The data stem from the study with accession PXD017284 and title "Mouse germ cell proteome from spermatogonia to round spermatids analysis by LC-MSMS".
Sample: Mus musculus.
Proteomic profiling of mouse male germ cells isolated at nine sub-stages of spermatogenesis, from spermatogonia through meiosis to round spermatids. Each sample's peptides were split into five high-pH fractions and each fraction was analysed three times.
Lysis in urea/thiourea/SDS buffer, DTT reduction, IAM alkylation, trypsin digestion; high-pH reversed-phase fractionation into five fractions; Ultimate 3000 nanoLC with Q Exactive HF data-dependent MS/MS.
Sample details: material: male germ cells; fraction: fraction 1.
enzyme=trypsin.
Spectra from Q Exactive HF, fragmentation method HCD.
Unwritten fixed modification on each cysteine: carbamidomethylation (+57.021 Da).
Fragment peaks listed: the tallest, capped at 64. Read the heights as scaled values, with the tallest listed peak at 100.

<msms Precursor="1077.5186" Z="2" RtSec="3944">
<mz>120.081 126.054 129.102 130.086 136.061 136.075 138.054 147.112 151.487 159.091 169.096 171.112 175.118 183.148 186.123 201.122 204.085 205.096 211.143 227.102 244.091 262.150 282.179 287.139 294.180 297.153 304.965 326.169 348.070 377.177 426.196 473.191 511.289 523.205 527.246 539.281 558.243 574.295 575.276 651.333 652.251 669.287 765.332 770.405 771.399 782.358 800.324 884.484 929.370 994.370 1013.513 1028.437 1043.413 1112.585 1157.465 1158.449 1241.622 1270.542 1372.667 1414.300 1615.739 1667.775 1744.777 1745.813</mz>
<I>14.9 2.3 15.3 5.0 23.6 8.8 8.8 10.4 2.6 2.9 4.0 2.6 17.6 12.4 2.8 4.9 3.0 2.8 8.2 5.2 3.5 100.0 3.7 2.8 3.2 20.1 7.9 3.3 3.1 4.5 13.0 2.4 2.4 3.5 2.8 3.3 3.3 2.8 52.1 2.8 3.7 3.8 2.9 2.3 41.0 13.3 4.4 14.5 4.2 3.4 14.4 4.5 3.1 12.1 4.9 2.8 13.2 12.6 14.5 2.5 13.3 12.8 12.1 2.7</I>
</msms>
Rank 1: IPAQENEMEVELPVPTN(+0.98)SR
Conf.: confident
PTMs: deamidation on N17 | Chemical formula: C91H148N24O34S | Precursor error: -3.9 ppm | Cleavages seen: 14 of 18 | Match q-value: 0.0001 | Measured neutral mass: 2153.023 Da | Residues the ladder does not order: I1-P2, N6-E7, P13-V14, P15-T16
Annotation:
- y1, 175.118
- y2, 262.150
- y3, 377.177
- y5, 575.276
- y7, 771.399
- y8, 884.484
- y9, 1013.513
- y10, 1112.585
- y11, 1241.622
- y12, 1372.667
- y14, 1615.739
- y15, 1744.777
- b2, 211.143
- b3, 282.179
- b5, 539.281
- b7, 782.358
- b11, 1270.542
- y5-NH3, 558.243
- b7-NH3, 765.332
- a2, 183.148
- int PA, 169.096
- int EN, 244.091
- int PVP, 294.180
- int PAQ, 297.153
- int PAQE, 426.196